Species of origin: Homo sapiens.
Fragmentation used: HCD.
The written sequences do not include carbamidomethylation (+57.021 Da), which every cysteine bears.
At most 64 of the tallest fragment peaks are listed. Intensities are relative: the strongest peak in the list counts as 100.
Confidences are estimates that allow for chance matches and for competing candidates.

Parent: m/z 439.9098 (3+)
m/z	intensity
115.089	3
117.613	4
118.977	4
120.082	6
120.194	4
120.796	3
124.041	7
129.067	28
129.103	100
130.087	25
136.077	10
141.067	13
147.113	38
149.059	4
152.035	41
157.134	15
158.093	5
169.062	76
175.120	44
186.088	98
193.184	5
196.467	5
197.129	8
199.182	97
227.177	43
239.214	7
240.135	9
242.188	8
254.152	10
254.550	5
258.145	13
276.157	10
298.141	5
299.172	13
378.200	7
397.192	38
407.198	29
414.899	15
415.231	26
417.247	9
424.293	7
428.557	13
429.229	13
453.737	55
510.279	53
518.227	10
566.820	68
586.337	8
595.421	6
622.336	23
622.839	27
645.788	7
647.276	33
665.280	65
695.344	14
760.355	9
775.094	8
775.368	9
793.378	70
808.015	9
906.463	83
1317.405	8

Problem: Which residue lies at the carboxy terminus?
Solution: That is lysine (K).

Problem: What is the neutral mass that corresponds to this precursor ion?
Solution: Computed: 1316.708 Da. Method: (m/z − 1.00728) × 3.

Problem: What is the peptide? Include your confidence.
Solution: GQLILKEEMEK - almost certain

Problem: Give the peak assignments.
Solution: {"y1-18": 129.103, "b2": 186.088, "int LI-28": 199.182, "y7": 906.463, "b2-17": 169.062, "y6": 793.378, "y9^2+": 566.820, "y5": 665.280, "y7^2+": 453.737, "y8^2+": 510.279, "int LI": 227.177, "y1": 147.113, "y6^2+": 397.192, "y5-18": 647.276, "y3": 407.198, "y10-17^2+ 13C": 622.839, "y1-17": 130.087, "y10-17^2+": 622.336, "b3": 299.172, "y2-18": 258.145, "y4-18": 518.227, "y2": 276.157, "y6-18": 775.368, "int LK": 242.188, "a2": 158.093}

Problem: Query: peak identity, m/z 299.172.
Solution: That peak, m/z 299.172, is b3: the first 3 residues (GQL), charge 1+.

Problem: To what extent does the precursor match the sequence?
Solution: That is an error of +5.0 ppm, since the calculated m/z is 439.9076.

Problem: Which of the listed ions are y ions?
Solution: y1, y2, y3, y5, y6, y7, y8 and y9.

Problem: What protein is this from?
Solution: Actin-binding LIM protein 1 (ABLIM1, O14639), residues 615 to 625.